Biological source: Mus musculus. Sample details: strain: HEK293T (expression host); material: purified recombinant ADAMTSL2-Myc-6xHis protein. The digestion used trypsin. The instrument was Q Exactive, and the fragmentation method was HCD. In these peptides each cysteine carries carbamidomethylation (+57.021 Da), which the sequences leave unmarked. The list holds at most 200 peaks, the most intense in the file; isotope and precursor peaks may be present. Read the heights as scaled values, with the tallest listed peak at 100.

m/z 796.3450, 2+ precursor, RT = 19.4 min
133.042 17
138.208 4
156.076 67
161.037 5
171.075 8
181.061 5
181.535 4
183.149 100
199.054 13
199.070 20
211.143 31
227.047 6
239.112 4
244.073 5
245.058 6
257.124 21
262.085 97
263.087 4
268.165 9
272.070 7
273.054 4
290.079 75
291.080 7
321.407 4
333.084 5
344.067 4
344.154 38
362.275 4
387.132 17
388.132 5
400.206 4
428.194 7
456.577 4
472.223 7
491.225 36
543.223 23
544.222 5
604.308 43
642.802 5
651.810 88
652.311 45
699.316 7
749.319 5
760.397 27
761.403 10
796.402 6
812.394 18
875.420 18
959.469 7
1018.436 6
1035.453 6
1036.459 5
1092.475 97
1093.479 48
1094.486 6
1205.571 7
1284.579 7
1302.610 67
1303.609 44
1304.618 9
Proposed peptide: CEPIGCDGVLFSTH, almost certain
PTMs: only the fixed ones
Theoretical neutral mass: 1590.6807 Da
Precursor mass error: -3.3 ppm
Bond coverage: 11 of 13
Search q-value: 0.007
Neutral mass: 1590.675 Da
Residues whose order the peaks leave open: C1-E2, G8-V9
Labelled peaks: 156.076 (y1), 257.124 (y2), 344.154 (y3), 491.225 (y4), 604.308 (y5), 760.397 (y7), 875.420 (y8), 1035.453 (y9), 1092.475 (y10), 1302.610 (y12), 651.810 (y12++), 290.079 (b2), 387.132 (b3), 239.112 (y2-H2O), 642.802 (y12-H2O++), 272.070 (b2-H2O), 133.042 (a1), 262.085 (a2), 183.149 (int. PI-CO), 211.143 (int. PI), 268.165 (int. PIG), 333.084 (int. GCD), 428.194 (int. PIGC), 543.223 (int. PIGCD), 263.087 (a2 iso1), 291.080 (b2 iso1), 388.132 (b3 iso1), 544.222 (int. PIGCD iso1), 652.311 (y12++ iso1), 761.403 (y7 iso1), 1036.459 (y9 iso1), 1093.479 (y10 iso1), 1094.486 (y10 iso2), 1303.609 (y12 iso1), 1304.618 (y12 iso2)